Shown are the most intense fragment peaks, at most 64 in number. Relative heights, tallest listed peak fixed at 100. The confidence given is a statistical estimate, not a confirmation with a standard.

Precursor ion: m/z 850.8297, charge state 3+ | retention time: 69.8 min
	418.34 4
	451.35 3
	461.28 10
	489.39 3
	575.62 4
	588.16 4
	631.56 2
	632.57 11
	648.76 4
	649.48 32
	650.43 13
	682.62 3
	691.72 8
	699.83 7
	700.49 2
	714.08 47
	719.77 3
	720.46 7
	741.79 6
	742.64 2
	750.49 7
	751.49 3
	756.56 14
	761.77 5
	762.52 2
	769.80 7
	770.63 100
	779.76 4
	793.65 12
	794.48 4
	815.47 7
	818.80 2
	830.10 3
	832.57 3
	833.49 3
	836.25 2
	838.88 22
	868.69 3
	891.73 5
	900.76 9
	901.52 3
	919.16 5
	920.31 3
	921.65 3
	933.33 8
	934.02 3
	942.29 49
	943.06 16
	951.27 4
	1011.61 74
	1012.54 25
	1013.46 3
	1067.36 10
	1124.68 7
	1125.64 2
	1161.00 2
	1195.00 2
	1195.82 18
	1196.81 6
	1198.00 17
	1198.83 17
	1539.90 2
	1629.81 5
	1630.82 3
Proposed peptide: (+304.21)-IAK(+304.21)PMNYIPVTPSVQQR
Match probability: 99%
Monoisotopic mass: 2549.4649 Da; Explained intensity: 45%; Bonds covered: 9 of 16; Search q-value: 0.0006; Protein match: DNA polymerase zeta catalytic subunit (REV3L, O60673); Protein's organism: Homo sapiens; Precursor neutral mass: 2549.467 Da
Peak assignments:
ion	m/z
b1	418.34
a2 or b3^2+	461.28
b2	489.39
b5^2+	575.62
b6^2+	632.57
b7^2+	714.08
b8^2+	770.63
b10^2+	868.69
b11^2+	919.16
b3	921.65
y9	1011.61
y9 M+1	1012.54
y16^2+	1067.36
b8	1539.90
y14	1629.81
y14 M+1	1630.82

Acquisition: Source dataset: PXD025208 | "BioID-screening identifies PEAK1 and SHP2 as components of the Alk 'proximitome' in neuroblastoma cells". The sample was obtained from Homo sapiens. Sample details: strain: neuroblastoma cell line expressing inducible ALK-BirA*; material: cells; extract: streptavidin pull-down of biotinylated proteins. The proteins had been digested by trypsin. Measured on Orbitrap Fusion Lumos (CID). The fragment scans are low resolution (about ±0.5 m/z).